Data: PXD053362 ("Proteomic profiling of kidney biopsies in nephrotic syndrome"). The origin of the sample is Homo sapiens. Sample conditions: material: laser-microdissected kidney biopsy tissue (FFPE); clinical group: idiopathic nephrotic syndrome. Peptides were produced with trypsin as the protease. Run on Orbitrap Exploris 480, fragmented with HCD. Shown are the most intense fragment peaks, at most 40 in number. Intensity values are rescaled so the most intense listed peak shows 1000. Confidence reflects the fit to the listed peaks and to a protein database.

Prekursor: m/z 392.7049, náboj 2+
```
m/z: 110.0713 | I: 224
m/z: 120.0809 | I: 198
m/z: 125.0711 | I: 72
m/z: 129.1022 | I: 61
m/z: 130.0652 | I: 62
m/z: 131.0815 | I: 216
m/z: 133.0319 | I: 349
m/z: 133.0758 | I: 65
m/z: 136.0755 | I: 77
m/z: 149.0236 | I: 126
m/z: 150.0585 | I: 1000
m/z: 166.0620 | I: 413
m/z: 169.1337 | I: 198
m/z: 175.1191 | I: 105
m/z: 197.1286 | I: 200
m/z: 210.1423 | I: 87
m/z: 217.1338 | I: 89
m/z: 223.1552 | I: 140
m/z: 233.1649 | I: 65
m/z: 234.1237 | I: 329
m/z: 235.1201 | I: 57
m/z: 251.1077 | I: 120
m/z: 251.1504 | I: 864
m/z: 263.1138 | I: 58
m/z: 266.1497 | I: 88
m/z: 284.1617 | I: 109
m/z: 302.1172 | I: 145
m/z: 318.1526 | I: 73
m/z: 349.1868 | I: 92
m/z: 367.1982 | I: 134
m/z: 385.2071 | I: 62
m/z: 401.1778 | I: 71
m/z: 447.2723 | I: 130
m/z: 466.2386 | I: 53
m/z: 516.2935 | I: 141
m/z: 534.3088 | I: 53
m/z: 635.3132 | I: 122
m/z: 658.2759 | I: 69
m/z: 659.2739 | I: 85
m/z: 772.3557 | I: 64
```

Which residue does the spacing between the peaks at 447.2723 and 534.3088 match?
Here the gap is 87.0365, a match for serine (S) with its residue mass of 87.0320.

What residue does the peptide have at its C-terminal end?
M = methionine.

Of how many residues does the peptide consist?
Number of residues: 7.

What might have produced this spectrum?
IHPVSTM
Confidence: highly likely, 95%

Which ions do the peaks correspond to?
150.0585 y1, 251.1077 y2, 251.1504 b2, 447.2723 b4, 534.3088 b5, 516.2935 b5-18, 223.1552 a2, 169.1337 int(PV-28), 197.1286 int(PV), 235.1201 int(HP), 266.1497 int(PVS-18), 284.1617 int(PVS), 385.2071 int(PVST), 110.0713 imm. H

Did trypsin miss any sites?
Zero.